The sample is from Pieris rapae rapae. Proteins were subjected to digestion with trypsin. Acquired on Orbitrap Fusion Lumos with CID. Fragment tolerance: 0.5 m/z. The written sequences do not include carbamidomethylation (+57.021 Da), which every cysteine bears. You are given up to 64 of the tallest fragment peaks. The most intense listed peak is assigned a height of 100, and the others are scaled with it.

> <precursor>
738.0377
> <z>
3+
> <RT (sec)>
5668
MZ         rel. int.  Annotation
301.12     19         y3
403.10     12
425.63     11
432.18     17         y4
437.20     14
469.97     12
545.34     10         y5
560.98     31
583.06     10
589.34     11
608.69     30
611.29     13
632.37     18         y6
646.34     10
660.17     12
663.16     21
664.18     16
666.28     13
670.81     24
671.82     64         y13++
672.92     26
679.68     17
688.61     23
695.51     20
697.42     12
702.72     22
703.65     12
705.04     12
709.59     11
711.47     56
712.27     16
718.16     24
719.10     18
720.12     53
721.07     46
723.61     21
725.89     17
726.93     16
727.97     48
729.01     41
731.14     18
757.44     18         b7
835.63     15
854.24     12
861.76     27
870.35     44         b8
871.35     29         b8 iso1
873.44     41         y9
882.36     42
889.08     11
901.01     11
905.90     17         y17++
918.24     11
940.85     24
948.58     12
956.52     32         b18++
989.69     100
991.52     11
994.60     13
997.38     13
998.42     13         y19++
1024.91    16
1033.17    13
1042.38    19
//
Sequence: CGLAELLLPENEPGSSIMPGK
Probability: 0.99
Mods: only the fixed ones; Monoisotopic mass: 2211.0915 Da; Error: -0.1 ppm; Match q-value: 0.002; Measured neutral mass: 2211.091 Da; Residues whose order the peaks leave open: C1-G2, L3-A4, E5-L7, P9-E12, P13-S15, P19-K21